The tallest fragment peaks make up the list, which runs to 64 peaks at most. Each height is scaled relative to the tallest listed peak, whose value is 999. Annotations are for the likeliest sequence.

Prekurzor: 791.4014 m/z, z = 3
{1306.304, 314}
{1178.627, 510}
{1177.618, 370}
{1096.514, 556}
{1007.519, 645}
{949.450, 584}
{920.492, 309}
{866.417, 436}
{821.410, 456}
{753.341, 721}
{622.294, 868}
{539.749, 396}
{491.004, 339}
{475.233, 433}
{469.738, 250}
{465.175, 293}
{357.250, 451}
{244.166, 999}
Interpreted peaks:
244.166  y2 +PK
357.250  y3 +L
821.410  y6 +DYW
920.492  y7 +V
1007.519  y8 +S
1177.618  y10 +GL
622.294  b5
753.341  b6 +M
866.417  b7 +L
1096.514  b9 +TE
475.233  b4-H2O
949.450  b8-H2O
539.749  b9-H2O(2+)
465.175  int DYW
1178.627  y10 M+1
Shortlist:
#1 HNLQEMLTEVGLSVDYWLPK 0.99
PTMs: none | Chemical formula: C108H166N26O32S | Theoretical neutral mass: 2371.1882 Da | Explained intensity: 90% | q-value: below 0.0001 | Order not shown by the fragments: H1-E5, T8-E9, G11-L12, D15-W17, P19-K20

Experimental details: The sample comes from Mus musculus. The digestion used trypsin. Instrument and fragmentation method: Orbitrap Exploris 480, HCD.